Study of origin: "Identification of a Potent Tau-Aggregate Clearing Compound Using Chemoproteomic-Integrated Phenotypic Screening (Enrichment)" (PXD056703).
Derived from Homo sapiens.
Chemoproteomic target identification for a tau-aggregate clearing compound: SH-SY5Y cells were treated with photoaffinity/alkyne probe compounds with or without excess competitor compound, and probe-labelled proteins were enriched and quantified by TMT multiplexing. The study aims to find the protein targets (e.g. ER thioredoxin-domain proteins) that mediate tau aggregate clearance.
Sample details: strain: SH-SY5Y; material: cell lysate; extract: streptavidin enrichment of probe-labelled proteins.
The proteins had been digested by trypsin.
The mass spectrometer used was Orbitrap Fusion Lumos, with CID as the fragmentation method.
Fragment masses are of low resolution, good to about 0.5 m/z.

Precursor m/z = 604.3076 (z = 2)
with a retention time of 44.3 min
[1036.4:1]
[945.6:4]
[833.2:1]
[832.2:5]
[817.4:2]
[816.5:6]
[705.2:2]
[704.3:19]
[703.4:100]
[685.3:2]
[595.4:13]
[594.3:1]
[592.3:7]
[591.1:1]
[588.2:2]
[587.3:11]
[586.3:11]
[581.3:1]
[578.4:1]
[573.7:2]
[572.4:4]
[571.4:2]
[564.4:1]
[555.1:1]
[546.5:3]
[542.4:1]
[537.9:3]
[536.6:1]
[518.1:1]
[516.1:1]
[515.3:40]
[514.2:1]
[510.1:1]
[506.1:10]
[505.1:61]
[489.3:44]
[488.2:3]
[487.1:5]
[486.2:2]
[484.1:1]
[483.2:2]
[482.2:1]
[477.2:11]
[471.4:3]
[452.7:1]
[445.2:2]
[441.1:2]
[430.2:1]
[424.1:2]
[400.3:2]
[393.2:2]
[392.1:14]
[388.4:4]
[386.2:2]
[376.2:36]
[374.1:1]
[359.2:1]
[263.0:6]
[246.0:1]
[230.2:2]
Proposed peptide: DM(+15.99)ELPTEK(+229.16), confident
Mods: oxidation on M2 and a TMT 6/10/11-plex tag on K8
Formula: C48[13C]4H87N10[15N]O19S
Bond coverage: 4 of 7
Protein match: Microtubule-associated protein 4 (MAP4, P27816)
Protein positions: 305-312
Taxon: Homo sapiens
Residues whose order the peaks leave open: D1-M2, P5-E7
Peak labels: 263.0 b2; 376.2 y1; 392.1 b3; 393.2 b3 M+1; 477.2 a4; 487.1 b4-H2O; 505.1 b4; 506.1 b4 M+1; 537.9 y7-H2O++; 595.4 precursor-H2O++; 703.4 y4; 704.3 y4 M+1; 816.5 y5; 817.4 y5 M+1; 832.2 b7; 833.2 b7 M+1; 945.6 y6